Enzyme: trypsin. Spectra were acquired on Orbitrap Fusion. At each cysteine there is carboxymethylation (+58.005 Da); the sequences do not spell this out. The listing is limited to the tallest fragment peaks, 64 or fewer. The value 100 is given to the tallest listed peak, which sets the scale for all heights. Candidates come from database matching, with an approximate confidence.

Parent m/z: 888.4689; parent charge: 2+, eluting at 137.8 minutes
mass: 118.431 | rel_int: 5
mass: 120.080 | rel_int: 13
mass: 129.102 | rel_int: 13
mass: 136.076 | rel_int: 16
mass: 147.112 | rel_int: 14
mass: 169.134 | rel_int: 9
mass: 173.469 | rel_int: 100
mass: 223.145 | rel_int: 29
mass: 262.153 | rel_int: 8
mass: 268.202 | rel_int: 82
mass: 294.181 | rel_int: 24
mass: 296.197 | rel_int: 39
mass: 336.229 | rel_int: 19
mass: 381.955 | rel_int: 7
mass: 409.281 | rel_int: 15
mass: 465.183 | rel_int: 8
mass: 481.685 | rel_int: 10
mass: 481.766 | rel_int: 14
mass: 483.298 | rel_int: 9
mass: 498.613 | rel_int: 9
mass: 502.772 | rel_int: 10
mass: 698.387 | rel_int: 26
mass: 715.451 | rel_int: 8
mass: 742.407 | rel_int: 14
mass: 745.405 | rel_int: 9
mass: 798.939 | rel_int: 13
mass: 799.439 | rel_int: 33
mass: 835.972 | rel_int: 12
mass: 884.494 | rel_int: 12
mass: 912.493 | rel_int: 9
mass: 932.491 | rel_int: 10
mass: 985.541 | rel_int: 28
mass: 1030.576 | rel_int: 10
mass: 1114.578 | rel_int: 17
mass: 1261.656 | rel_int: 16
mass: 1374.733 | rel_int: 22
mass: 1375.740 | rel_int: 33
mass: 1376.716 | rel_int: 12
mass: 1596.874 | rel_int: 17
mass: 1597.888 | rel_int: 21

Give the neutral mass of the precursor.
From (m/z − 1.00728) × 2 we get 1774.923 Da.

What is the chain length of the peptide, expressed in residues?
Number of residues: 15.

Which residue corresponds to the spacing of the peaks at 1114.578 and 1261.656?
Between the peaks lies a gap of 147.078, matching phenylalanine (F), for which the residue mass is 147.068.

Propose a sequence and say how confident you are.
1. (+42.01)-M(+15.99)LVLFETSVGYAIFK, probability 99%

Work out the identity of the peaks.
imm F (120.080), y(1)-H2O (129.102), imm Y (136.076), y(1) (147.112), y(2) (294.181), y(6) (698.387), y(8) (884.494), y(9) (985.541), y(10) (1114.578), y(11) (1261.656), y(12) (1374.733), y(12) 13C (1375.740)

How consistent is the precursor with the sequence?
Against the calculated m/z of 888.4680, the error is +1.0 ppm.